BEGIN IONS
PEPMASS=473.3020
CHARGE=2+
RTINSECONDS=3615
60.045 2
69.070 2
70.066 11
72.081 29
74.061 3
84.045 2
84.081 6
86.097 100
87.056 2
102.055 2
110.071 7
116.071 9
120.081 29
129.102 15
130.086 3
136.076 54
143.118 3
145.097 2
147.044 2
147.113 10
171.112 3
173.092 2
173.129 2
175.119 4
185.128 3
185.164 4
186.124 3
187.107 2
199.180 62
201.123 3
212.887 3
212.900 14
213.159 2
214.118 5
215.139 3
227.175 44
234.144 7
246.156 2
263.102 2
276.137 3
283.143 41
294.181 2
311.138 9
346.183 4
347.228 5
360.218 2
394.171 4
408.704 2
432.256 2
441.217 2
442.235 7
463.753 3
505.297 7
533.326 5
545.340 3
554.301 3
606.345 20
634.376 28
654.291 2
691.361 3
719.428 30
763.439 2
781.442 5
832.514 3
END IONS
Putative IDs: {"ILITGTSLK": 0.99}
PTMs: none
Monoisotopic mass: 944.5906 Da
Cleavages seen: 6 of 8
From protein: TatD DNase (CNAG_02431, J9VMF6)
Location: 47-55
Order taken from the database: G5-T6, S7-L8
Fragment matches: 60.045 -> imm. S, 74.061 -> imm. T, 84.081 -> imm. K-NH3, 86.097 -> imm. L/I, 129.102 -> y1-H2O, 130.086 -> y1-NH3, 147.113 -> y1, 173.129 -> int(SL-CO), 199.180 -> a2, 201.123 -> int(SL), 215.139 -> int(IT), 227.175 -> b2, 347.228 -> y3, 360.218 -> y7^2, 505.297 -> y5, 606.345 -> y6, 719.428 -> y7, 832.514 -> y8

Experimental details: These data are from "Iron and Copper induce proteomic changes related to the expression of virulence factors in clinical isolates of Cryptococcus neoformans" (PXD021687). In terms of species, the sample is from Cryptococcus neoformans VNI. Sample details: strain: clinical isolate 2807 (VNI); material: cytoplasmic protein extract of yeast cells; medium: minimal medium. enzyme=trypsin. Source instrument: Q Exactive HF.